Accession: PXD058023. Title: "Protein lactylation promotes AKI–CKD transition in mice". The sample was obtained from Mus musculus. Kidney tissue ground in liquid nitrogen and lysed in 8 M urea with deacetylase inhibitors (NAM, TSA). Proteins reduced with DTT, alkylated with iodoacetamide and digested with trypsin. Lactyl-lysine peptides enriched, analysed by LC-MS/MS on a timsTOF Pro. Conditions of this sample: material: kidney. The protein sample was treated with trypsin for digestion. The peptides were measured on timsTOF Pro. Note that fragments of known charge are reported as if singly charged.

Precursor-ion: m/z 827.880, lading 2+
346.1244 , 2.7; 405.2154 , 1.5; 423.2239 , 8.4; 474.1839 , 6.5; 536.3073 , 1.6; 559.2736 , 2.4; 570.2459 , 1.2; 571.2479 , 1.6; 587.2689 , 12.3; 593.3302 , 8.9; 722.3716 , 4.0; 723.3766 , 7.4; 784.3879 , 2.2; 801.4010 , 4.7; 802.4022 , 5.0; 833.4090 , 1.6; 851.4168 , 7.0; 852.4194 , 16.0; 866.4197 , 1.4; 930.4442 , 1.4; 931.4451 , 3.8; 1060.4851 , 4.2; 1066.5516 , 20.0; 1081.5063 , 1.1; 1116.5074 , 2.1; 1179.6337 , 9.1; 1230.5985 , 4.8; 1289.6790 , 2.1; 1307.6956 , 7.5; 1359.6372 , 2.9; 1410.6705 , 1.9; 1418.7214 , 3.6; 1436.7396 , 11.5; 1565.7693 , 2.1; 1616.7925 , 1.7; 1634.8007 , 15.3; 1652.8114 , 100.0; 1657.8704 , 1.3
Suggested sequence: DEK(hib)DSQGENMFLR, 35% or RM(ox)DTRESSSSPETR, 15% or something unlisted, 50%
The evidence is split between these peptides.
Fragment matches under the best match:
866.4197  y7
1081.5063  y9
1410.6705  y11